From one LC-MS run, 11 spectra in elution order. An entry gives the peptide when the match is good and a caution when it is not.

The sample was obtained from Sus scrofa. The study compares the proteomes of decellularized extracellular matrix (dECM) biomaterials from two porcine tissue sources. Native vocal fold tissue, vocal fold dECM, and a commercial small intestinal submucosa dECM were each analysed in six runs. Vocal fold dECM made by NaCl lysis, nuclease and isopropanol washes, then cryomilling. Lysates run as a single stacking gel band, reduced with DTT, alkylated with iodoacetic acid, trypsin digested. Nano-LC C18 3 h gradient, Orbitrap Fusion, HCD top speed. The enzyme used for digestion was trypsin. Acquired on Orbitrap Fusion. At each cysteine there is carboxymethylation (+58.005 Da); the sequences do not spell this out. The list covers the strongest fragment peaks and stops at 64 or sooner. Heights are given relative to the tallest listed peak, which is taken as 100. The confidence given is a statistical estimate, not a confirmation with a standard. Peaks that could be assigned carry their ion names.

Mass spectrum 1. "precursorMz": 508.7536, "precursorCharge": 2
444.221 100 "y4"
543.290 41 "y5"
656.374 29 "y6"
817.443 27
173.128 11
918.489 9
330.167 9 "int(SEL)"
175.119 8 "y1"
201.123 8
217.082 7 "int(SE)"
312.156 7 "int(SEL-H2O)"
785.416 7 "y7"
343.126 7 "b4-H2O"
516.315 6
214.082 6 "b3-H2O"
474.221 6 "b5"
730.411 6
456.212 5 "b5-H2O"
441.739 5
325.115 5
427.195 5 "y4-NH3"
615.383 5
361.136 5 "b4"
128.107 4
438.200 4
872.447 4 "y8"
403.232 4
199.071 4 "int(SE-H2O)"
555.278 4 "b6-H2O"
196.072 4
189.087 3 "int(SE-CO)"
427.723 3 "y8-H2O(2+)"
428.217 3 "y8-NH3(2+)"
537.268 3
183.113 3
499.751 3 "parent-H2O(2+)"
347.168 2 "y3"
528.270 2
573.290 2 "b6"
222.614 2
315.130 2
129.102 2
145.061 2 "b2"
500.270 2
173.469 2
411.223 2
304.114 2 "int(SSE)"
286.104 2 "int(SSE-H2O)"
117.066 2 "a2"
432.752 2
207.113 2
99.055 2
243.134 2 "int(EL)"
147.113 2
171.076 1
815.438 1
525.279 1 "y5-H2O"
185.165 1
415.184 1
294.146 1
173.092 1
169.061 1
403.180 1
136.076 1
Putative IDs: {"GSSELVPGDR": 0.99}
Mods: none | Precursor error: -0.8 ppm | Intensity explained: 67% | Residues the ladder does not order: G1-S2, G8-D9

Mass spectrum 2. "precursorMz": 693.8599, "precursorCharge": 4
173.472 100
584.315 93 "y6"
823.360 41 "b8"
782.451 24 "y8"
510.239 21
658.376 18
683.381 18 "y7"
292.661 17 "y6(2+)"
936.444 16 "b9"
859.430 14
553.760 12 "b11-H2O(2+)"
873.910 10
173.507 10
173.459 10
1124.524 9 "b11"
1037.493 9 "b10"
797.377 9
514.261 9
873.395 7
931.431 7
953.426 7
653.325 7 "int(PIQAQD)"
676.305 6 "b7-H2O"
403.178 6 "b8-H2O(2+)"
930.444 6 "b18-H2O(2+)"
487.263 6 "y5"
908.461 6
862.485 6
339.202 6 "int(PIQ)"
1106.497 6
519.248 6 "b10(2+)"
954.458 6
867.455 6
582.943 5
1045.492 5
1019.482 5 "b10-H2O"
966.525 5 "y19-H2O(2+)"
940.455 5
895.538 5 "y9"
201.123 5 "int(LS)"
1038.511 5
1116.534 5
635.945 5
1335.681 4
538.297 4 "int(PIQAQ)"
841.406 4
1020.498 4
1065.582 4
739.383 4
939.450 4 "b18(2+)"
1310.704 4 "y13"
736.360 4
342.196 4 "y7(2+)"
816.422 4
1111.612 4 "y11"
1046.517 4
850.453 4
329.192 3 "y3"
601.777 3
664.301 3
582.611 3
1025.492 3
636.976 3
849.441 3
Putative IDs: {"HGLSDPSEITSPIQAQDTIVVPSAPGR": 0.99}
Mods: none | Precursor error: +0.5 ppm | Intensity explained: 49% | Residues the ladder does not order: H1-E8, P12-Q14, A15-Q16, D17-T18, S23-A24, P25-R27

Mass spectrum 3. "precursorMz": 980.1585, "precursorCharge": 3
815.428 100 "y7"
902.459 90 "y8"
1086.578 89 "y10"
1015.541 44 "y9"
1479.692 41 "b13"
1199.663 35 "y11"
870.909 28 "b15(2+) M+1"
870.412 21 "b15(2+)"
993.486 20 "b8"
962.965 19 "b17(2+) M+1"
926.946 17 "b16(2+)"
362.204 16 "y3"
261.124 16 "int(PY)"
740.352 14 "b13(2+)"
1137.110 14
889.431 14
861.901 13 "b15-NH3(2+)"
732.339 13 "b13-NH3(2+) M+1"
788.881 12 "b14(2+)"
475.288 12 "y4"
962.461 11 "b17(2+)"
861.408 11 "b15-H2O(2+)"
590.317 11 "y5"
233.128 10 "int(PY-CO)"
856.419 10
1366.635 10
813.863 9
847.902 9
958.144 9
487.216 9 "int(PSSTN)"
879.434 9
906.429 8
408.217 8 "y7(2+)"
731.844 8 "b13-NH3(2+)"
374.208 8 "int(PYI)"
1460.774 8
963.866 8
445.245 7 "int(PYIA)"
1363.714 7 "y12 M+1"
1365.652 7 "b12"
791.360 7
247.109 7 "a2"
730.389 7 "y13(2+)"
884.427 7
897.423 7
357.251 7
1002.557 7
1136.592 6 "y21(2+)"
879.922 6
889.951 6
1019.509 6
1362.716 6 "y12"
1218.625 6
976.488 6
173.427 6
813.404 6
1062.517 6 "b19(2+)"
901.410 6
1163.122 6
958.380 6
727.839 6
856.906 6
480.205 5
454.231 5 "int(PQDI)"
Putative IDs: {"ICQTYGLRPSSTNPYIALSPQDINTK": 0.99}
Mods: only the fixed ones | Precursor error: -0.2 ppm | Intensity explained: 77% | Residues the ladder does not order: I1-Y5, G6-R8, P9-T12, P20-Q21, N24-K26

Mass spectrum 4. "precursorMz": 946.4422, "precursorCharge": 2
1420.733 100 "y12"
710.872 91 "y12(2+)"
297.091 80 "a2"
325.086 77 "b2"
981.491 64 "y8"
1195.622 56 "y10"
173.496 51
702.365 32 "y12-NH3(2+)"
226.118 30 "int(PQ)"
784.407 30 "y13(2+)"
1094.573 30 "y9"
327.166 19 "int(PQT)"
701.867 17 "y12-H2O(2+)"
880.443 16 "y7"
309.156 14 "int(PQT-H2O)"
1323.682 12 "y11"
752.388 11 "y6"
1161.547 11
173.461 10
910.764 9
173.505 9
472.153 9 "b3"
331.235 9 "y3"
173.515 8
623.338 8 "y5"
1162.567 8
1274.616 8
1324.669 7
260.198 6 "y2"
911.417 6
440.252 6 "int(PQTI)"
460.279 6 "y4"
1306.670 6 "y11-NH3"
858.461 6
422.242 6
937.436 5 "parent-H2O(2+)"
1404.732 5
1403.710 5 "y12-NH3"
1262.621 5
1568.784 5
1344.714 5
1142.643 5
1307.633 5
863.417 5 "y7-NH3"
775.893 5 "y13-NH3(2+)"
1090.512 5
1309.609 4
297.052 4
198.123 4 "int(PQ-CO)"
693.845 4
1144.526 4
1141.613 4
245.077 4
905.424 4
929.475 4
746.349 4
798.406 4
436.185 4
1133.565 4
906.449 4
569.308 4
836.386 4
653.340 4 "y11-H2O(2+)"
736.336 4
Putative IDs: {"CYFPQTITQEYEAIK": 0.99}
Mods: only the fixed ones | Precursor error: -0.6 ppm | Intensity explained: 76% | Residues the ladder does not order: C1-Y2, I14-K15

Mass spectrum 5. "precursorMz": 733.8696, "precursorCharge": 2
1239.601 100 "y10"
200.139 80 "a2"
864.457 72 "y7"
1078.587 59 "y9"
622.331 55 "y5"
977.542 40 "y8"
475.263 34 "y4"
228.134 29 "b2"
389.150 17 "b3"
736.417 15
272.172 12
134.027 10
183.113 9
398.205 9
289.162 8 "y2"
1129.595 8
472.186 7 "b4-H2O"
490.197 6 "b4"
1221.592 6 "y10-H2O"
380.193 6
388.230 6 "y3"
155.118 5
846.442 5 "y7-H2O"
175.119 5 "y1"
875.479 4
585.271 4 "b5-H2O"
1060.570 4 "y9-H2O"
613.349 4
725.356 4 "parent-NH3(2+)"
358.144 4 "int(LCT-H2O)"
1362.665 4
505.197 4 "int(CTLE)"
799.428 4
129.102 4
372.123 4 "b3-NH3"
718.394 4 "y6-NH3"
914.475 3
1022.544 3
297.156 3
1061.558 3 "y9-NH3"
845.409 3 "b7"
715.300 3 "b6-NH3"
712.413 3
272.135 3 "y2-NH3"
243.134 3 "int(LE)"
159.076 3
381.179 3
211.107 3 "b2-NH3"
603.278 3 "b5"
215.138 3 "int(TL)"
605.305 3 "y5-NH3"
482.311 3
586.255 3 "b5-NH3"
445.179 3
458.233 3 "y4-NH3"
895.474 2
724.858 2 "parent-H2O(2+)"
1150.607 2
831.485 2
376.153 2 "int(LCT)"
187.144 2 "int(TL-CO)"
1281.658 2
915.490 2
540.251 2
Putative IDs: {"NLCTLELFSVNR": 0.99}
Mods: only the fixed ones | Precursor error: +0.8 ppm | Intensity explained: 82% | Residues the ladder does not order: N1-L2, E6-L7

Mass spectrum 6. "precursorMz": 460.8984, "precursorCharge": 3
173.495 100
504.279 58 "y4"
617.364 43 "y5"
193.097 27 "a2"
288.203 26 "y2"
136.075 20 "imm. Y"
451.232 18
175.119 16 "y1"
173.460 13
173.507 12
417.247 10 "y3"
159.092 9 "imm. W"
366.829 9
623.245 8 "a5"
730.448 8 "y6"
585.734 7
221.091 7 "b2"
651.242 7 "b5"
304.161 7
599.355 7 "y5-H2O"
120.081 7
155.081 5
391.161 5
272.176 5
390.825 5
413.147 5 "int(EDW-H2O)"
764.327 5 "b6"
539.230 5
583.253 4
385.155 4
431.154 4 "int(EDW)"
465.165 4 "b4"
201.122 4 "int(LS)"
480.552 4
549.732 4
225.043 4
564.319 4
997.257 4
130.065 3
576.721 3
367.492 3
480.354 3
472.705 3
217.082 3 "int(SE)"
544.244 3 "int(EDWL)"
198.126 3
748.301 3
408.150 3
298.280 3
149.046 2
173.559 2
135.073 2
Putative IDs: {"GYEDWLLSEIR": 0.99}
Mods: none | Precursor error: +0.9 ppm | Intensity explained: 51% | Residues the ladder does not order: G1-Y2, E3-D4

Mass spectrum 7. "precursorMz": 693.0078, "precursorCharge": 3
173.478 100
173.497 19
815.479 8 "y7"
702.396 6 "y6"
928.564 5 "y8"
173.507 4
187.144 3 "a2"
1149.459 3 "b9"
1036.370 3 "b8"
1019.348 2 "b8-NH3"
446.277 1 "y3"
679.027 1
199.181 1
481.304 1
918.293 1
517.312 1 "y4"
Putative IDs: {"TIQQCCENILLNAAWLK": 0.90}
Mods: only the fixed ones | Precursor error: -0.2 ppm | Intensity explained: 20% | Residues the ladder does not order: T1-N8, N12-A13, W15-K17

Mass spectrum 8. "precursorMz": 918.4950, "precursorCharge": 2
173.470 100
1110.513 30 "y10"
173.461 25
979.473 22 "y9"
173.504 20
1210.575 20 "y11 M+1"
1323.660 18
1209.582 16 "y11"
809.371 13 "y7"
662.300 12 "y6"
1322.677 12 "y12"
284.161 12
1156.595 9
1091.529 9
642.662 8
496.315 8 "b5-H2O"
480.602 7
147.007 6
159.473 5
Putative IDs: {"LVSTLLVMGIFGDEDVK": 0.90}
Mods: none | Precursor error: +0.2 ppm | Intensity explained: 38% | Residues the ladder does not order: L1-L5, G9-I10, G12-K17

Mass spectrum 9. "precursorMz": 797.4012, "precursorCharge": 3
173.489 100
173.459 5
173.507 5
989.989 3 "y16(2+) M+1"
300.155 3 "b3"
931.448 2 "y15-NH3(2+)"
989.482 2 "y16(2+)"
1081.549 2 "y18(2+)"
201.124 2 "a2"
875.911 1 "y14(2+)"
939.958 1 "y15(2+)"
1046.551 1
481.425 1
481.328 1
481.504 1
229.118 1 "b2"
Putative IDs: {"DIALVQQLFEALCKEEPETR": 0.90}
Mods: only the fixed ones | Precursor error: -0.7 ppm | Intensity explained: 13% | Residues the ladder does not order: D1-I2, Q7-R20

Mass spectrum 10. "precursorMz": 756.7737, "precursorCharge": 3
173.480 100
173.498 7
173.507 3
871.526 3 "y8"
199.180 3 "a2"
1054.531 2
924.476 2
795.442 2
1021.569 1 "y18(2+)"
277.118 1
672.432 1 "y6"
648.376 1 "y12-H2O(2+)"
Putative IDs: {"ILEELKTQLDTLAQEVALLK": 0.60}

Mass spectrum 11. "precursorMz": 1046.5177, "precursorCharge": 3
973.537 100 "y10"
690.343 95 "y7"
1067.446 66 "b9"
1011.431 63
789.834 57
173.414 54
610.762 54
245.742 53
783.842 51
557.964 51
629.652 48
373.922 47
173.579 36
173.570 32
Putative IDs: {"VFEMTESQDPTMIGVAVDTIGILGSNVEGK": 0.60}